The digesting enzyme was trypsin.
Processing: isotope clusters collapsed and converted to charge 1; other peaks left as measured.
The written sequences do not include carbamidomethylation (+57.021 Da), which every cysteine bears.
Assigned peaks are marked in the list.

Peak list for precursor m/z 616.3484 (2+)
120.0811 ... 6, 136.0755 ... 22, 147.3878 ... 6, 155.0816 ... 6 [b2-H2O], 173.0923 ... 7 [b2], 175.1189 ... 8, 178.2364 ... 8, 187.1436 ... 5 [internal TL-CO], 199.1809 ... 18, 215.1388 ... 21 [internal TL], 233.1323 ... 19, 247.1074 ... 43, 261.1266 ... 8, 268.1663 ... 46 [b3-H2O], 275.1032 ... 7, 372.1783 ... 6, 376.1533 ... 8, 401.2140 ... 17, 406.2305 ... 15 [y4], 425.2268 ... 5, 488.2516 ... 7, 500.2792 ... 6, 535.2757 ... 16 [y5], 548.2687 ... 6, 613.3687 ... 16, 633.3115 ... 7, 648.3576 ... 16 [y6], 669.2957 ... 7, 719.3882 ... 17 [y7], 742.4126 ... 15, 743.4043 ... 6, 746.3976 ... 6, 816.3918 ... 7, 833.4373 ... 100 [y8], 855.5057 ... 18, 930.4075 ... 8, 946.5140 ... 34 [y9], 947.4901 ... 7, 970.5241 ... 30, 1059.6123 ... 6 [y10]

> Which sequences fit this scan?
ATLINAIEASTK
Estimated probability: 99%